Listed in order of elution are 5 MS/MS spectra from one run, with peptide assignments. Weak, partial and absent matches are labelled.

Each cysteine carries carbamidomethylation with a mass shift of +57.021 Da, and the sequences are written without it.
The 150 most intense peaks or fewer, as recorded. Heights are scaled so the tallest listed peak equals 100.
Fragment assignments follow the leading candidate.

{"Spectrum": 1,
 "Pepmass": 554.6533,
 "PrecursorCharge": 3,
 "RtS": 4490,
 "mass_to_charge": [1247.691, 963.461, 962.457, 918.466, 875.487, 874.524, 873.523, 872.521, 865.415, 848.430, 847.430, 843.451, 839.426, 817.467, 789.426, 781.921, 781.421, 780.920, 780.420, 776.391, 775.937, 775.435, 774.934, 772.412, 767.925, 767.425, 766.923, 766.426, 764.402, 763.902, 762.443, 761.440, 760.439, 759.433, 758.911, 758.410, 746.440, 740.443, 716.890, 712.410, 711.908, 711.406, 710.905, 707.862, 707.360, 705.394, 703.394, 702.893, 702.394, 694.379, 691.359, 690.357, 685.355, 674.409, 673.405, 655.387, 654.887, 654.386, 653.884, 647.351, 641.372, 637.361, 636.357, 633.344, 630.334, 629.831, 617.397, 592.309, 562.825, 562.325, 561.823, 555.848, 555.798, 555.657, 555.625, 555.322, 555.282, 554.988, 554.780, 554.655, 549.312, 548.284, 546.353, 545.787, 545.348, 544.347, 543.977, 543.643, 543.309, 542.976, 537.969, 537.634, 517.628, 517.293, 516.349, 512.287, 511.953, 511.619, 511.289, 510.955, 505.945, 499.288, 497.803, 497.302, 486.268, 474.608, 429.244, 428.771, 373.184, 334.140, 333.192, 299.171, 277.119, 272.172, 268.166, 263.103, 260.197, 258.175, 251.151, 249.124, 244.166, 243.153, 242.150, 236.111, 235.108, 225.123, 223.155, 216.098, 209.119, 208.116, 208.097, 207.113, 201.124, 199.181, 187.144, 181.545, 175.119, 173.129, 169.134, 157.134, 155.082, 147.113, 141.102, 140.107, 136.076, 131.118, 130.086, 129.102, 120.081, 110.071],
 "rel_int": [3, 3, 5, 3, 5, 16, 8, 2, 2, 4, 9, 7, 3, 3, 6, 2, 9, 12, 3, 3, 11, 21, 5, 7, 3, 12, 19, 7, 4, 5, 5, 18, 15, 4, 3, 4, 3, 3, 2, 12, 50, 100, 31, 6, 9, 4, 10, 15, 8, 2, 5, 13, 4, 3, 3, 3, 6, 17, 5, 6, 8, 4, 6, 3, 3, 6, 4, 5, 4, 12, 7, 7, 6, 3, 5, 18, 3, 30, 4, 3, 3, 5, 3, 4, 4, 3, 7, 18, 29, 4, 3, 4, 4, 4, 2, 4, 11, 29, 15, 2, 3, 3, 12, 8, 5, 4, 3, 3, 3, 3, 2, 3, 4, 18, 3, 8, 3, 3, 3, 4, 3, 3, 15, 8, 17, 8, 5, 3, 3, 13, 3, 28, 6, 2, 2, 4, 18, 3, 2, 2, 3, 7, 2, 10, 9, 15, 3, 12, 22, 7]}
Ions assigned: y1 175.119, y4++ 258.175, y7++ 428.771, y8++ 497.302, y9++ 561.823, y10++ 653.884, y11++ 710.905, y12++ 774.934, b2 242.150, y6-NH3 740.443, y11-NH3++ 702.394, y12-NH3++ 766.426, b2-NH3 225.123, prec+++ 554.655, immonium H 110.071, b2 M+1 243.153
Proposed sequence: LQNK[+56.0262]EHVIEALRR
How sure: low

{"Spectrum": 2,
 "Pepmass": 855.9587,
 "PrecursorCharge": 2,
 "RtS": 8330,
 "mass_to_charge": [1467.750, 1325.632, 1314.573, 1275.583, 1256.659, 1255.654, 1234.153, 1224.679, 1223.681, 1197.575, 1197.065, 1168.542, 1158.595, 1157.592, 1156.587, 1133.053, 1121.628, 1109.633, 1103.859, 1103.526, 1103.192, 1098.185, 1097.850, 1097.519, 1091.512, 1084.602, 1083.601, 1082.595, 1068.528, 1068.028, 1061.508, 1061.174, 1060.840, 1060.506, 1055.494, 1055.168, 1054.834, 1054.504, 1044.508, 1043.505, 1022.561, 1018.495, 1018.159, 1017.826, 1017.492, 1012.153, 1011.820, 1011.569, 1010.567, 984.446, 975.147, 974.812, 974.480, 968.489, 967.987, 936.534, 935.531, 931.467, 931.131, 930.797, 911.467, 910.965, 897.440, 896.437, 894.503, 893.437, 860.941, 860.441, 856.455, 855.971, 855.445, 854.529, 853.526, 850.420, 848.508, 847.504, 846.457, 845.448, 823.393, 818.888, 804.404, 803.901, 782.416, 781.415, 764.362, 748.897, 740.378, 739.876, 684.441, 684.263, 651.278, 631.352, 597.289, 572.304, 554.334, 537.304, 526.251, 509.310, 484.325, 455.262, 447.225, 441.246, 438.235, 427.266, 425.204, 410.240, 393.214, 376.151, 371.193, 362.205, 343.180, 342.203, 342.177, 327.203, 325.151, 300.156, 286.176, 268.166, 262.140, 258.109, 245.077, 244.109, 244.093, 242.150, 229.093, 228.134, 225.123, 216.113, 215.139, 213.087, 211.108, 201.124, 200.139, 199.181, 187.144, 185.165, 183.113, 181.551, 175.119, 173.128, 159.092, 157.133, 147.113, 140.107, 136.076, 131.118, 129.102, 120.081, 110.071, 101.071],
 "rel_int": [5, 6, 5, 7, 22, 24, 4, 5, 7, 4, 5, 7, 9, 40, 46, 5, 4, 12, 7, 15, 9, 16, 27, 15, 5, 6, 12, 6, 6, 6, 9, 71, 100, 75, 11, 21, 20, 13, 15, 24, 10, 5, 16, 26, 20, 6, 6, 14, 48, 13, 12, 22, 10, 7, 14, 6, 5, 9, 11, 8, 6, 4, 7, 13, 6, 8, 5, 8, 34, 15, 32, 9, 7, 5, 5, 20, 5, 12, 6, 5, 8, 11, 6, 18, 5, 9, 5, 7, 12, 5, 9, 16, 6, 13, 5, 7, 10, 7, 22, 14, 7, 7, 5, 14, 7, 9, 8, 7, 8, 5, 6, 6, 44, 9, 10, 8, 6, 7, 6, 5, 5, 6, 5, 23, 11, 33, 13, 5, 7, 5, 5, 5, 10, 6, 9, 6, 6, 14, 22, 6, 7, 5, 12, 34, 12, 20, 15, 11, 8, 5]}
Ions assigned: y1 147.113, y2 262.140, y3 425.204, y4 526.251, y5 597.289, y6 781.415, y7 896.437, y8 1043.505, y9 1156.587, y10 1255.654, b2 228.134, b3 342.177, b4 455.262, b5 554.334, y1-H2O 129.102, b2-NH3 211.108, b3-NH3 325.151, b4-NH3 438.235, b5-NH3 537.304, a2 200.139, a4 427.266, internal NLV 327.203, internal DK[+56.0262]A 371.193, internal NNLV 441.246, internal FDK[+56.0262] 447.225, immonium F 120.081, immonium Y 136.076, b3 M+1 343.180, y6 M+1 782.416, y7 M+1 897.440, y8 M+1 1044.508, y9 M+1 1157.592, y9 M+2 1158.595, y10 M+1 1256.659
Proposed sequence: LNNLVLFDK[+56.0262]ATYDK with an M+1 precursor
How sure: high
Elemental formula: C79H124N18O24
From protein: Small ribosomal subunit protein eS25 (RPS25, P62851)

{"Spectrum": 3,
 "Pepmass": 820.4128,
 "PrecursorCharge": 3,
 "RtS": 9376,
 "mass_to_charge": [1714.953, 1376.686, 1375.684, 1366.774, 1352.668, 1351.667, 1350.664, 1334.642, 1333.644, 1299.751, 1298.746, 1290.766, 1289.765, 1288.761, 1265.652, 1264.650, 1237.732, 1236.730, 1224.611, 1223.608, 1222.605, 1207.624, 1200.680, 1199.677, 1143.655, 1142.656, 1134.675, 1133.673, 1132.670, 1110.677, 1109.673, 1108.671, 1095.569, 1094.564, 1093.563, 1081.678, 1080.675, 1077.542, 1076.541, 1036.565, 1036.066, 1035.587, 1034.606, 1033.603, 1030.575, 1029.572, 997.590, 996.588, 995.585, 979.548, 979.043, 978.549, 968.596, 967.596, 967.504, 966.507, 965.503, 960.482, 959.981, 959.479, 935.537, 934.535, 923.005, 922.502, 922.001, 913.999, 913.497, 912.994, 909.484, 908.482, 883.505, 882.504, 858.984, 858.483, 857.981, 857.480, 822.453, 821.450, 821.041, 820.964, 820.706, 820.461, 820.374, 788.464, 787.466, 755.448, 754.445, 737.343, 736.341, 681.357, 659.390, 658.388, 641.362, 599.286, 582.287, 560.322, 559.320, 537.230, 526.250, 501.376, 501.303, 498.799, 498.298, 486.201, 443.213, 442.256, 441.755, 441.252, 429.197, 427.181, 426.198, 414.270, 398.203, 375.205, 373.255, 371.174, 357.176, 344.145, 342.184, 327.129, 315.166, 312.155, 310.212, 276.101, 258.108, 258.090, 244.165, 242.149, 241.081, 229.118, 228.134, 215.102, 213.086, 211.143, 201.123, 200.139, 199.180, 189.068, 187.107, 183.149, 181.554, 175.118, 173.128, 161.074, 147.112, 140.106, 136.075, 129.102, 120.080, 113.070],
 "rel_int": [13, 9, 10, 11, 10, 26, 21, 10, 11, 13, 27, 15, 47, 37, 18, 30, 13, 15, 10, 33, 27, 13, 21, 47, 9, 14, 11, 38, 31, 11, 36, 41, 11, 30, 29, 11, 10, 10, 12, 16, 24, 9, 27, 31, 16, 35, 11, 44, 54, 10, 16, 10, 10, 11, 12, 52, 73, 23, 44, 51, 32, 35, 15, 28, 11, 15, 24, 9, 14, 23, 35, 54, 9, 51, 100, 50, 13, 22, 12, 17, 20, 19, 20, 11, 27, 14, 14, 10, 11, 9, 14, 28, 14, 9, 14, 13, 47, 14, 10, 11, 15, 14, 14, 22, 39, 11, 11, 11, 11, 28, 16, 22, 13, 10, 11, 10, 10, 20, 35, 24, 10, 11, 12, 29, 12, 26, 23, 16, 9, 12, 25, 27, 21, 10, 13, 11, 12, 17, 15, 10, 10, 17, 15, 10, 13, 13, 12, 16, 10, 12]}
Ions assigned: y1 147.112, y2 244.165, y3 375.205, y4 559.320, y9 1207.624, y10 1264.650, y16++ 959.479, b2 215.102, b4 443.213, y1-H2O 129.102, y11-NH3 1375.684, b7-H2O 736.341, a2 187.107, y4 M+1 560.322, b7-H2O M+1 737.343, y16++ M+1 959.981, y16++ M+2 960.482, y10 M+1 1265.652, y11-NH3 M+1 1376.686
Proposed sequence: VDIDVPDVDVQGPDWHLK[+56.0262]MPK
How sure: low

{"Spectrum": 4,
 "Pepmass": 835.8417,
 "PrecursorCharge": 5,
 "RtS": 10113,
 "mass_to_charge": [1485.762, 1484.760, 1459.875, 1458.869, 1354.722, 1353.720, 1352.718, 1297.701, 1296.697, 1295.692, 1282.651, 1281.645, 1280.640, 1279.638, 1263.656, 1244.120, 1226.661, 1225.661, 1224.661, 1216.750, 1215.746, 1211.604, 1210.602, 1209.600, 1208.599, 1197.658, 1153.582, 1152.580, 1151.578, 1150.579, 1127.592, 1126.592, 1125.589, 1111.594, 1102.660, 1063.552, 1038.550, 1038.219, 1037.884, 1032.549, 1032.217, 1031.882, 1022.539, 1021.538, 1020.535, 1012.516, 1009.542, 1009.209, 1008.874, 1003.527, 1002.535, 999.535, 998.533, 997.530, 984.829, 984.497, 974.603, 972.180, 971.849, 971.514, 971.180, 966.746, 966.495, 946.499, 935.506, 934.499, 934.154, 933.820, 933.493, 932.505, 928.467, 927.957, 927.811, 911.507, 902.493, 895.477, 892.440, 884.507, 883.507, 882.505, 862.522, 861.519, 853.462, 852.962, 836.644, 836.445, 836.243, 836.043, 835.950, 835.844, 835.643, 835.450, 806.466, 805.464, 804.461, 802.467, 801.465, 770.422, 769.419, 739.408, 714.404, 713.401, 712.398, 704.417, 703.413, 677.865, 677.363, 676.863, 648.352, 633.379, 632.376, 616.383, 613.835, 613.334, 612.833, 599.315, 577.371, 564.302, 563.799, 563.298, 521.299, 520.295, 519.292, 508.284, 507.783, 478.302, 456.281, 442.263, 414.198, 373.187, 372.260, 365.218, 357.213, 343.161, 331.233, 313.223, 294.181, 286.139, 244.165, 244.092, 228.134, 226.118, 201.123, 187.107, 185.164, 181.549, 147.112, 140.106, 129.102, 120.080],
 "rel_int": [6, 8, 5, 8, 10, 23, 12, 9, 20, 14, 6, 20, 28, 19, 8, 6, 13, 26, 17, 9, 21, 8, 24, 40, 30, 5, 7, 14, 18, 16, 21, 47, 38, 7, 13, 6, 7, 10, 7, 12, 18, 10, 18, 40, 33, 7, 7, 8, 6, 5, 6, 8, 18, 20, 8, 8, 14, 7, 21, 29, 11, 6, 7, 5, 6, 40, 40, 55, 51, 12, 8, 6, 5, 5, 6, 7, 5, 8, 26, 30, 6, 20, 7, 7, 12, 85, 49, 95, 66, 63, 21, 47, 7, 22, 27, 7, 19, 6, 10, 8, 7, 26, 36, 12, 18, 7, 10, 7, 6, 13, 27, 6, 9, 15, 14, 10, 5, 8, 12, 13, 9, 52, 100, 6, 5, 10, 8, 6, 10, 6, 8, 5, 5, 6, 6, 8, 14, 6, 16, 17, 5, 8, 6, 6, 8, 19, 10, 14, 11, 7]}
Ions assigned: y1 147.112, y2 244.165, y3 372.260, y5 616.383, y7 801.465, y8 932.505, y9 1063.552, y10 1150.579, y11 1263.656, b2 313.223, b3 442.263, b7 911.507, b14++ 852.962, b15++ 902.493, b19+++ 739.408, b25+++ 933.493, b26+++ 971.180, b27+++ 1008.874, b28+++ 1037.884, y1-H2O 129.102, b18-H2O++ 1021.538, prec^5 835.643, y7 M+1 802.467, prec^5 M+1 835.844, prec^5 M+2 836.043, prec^5 M+3 836.243, b14++ M+1 853.462, b25+++ M+1 933.820, b25+++ M+2 934.154, b26+++ M+1 971.514, b26+++ M+2 971.849, b26+++ M+3 972.180, b27+++ M+1 1009.209, b27+++ M+2 1009.542, b28+++ M+1 1038.219, b28+++ M+2 1038.550, y10 M+1 1151.578, y10 M+2 1152.580, y10 M+3 1153.582
Proposed sequence: K[+56.0262]KEIIQDVTLHDLDVANARPQGGQDILSMMGQLMKPK with an M+1 precursor
How sure: very low
Other possibilities: KK[+56.0262]EIIQDVTLHDLDVANARPQGGQDILSMMGQLMKPK with an M+1 precursor, very low
The peaks do not settle the modification site.

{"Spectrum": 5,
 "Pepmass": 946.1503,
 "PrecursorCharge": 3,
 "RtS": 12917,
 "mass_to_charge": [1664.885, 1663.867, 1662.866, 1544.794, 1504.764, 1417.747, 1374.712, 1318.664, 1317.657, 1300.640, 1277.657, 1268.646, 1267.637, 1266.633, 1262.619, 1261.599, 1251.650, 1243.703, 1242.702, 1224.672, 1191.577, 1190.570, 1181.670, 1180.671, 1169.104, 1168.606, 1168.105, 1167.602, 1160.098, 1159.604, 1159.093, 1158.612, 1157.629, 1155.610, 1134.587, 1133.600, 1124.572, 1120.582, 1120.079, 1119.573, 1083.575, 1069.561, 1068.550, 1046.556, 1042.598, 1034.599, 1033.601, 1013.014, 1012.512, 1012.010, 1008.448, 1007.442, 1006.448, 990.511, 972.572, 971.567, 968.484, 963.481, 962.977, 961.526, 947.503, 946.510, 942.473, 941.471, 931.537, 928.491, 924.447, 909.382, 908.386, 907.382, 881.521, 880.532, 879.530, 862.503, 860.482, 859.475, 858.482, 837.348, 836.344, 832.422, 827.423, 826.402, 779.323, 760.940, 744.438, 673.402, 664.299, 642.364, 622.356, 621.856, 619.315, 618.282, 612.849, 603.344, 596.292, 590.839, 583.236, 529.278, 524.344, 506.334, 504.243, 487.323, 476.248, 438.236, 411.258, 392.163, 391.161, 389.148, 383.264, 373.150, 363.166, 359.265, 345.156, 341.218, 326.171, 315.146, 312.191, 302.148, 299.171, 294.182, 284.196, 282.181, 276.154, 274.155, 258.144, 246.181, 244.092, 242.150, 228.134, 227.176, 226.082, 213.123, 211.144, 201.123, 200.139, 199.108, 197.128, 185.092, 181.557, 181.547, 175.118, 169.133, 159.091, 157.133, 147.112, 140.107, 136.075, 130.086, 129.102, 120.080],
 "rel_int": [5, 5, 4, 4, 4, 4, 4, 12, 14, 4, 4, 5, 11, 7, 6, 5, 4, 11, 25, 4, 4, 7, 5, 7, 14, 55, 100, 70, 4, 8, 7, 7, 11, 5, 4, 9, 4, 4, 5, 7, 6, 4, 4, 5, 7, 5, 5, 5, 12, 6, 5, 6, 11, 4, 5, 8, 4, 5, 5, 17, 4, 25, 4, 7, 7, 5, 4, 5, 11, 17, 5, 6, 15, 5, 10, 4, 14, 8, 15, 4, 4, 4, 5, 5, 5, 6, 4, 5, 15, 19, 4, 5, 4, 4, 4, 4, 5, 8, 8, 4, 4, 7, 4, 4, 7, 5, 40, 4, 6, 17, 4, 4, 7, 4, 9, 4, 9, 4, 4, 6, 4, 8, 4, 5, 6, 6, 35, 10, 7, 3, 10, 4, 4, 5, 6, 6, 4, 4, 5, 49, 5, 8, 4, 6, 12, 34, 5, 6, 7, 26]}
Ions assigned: y1 147.112, y2 276.154, y5 664.299, y6 779.323, y7 836.344, y8 907.382, y9 1006.448, y10 1190.570, y11 1261.599, b6 827.423, b7 941.471, b10 1266.633, y1-H2O 129.102, y1-NH3 130.086, y2-H2O 258.144, b7-NH3 924.447, b9-H2O 1133.600, b9-NH3 1134.587, immonium W 159.091, y7 M+1 837.348, y8 M+1 908.386, y8 M+2 909.382, b7 M+1 942.473, y9 M+1 1007.442, y9 M+2 1008.448, y10 M+1 1191.577
Proposed sequence: WLDLK[+56.0262]DNPLDPVLAK[+56.0262]VAGDCLDEK
How sure: very low

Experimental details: Species in the dataset: Escherichia coli and Homo sapiens. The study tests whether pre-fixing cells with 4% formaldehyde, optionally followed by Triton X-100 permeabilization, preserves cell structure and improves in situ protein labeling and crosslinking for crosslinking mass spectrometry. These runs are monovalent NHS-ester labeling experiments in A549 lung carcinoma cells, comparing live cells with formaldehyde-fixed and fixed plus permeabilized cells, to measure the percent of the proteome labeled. Recorded for this sample: strain: A549; material: cells; treatment: 4% formaldehyde fixation; dose: 1 mM labeling reagent; time: 30 min labeling; medium: Ham's F-12K with 10% FBS. Digestion enzyme: trypsin. Data were collected with HCD fragmentation on Orbitrap Eclipse.